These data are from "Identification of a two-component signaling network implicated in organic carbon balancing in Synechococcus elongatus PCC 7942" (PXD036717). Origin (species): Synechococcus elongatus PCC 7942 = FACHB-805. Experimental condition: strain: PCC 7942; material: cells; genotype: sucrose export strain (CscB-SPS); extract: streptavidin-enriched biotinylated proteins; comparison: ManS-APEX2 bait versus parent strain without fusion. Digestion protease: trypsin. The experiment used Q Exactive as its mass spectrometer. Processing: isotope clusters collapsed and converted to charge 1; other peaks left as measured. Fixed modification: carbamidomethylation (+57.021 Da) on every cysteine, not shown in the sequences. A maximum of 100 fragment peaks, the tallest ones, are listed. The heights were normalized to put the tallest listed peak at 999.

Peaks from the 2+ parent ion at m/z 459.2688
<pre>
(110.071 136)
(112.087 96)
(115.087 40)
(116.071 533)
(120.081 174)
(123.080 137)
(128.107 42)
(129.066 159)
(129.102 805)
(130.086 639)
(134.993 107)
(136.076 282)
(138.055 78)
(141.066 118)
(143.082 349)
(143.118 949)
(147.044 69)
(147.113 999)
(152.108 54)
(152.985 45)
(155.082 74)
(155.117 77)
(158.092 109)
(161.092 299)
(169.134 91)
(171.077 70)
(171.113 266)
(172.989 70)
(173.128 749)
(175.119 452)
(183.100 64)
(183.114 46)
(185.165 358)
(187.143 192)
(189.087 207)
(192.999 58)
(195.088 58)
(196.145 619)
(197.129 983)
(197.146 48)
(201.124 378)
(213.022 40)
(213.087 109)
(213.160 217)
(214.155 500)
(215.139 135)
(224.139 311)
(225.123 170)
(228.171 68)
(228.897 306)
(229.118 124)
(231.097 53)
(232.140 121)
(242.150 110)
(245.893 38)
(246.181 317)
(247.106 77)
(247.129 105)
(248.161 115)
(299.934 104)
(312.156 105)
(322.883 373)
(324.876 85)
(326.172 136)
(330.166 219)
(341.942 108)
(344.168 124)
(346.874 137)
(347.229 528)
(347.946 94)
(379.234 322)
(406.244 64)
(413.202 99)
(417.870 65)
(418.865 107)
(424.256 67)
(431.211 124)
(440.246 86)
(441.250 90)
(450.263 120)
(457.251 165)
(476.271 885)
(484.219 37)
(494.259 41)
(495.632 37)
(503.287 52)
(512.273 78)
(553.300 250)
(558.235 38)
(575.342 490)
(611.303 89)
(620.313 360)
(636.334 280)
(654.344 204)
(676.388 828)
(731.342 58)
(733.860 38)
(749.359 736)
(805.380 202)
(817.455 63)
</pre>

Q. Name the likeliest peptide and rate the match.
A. QLTVETVK
Match confidence: 0.99
Next best: none in contention

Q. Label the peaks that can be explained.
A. [(147.113, "y1"), (246.181, "y2"), (347.229, "y3"), (476.271, "y4"), (575.342, "y5"), (676.388, "y6"), (242.150, "b2"), (129.102, "y1-H2O"), (130.086, "y1-NH3"), (228.171, "y2-H2O"), (224.139, "b2-H2O"), (225.123, "b2-NH3"), (326.172, "b3-NH3"), (424.256, "b4-H2O"), (553.300, "b5-H2O"), (654.344, "b6-H2O"), (214.155, "a2"), (450.263, "precursor-H2O++"), (312.156, "int. TVE-H2O"), (330.166, "int. TVE"), (431.211, "int. TVET")]

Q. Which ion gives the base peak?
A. m/z 147.113 corresponds to y1, i.e. the last residue (K), charge 1+.

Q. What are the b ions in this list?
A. b2.

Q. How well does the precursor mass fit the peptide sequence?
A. The error is +0.1 ppm, given a calculated m/z of 459.2687.

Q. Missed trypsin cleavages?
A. Zero missed sites.